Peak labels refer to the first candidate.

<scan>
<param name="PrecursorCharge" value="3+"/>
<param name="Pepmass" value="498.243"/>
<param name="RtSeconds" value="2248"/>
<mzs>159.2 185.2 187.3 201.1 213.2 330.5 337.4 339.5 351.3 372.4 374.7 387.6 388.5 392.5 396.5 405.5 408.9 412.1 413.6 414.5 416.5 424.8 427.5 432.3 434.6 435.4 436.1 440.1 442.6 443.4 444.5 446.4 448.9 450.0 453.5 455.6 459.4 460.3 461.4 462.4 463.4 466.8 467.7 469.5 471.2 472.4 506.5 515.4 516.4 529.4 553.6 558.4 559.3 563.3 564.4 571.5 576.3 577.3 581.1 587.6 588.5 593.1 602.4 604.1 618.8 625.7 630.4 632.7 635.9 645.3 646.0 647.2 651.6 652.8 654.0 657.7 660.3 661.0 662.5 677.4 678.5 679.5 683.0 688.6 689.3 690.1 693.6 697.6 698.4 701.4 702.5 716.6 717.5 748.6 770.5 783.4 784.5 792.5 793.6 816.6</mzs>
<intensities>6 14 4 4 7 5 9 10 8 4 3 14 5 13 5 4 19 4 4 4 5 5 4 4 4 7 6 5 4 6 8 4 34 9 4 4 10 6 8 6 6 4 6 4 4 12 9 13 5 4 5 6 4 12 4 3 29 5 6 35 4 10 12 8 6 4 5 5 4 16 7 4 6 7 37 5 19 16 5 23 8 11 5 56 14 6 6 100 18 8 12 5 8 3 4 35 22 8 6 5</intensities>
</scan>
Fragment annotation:
mz,ion
461.4,y3
576.3,y4
677.4,y5
339.5,y5++
792.5,y6
654.0,y10++
697.6,y11++
187.3,b2
515.4,b5
701.4,b6
351.3,b6++
408.9,b7++
459.4,b8++
660.3,y5-NH3
688.6,y11-H2O++
516.4,b5 M+1
577.3,y4 M+1
678.5,y5 M+1
Leading candidate: VSKAEWDTDQWK (0.99)
Mods: none
Backbone bonds with an ion: 7 of 11
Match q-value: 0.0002

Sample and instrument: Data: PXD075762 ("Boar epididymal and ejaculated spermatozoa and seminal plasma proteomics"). The sample was sourced from Sus scrofa domesticus. SDS protein extraction, SDS-PAGE (4-20%) cut into 20 bands, in-gel digestion, C18 zip-tip cleanup; nanoLC (PepMap C18 50 cm, 90 min gradient) on LTQ Orbitrap Velos, positive DDA top-20 CID. The sample: strain: Pietrain; material: ejaculated spermatozoa; health: mature fertile; fraction: gel band 3; extract: SDS extraction, SDS-PAGE in-gel tryptic digest. Digestion was done with trypsin. The mass spectrometer used was LTQ Orbitrap Velos, with CID as the fragmentation method. Fragment tolerance: 0.5 m/z.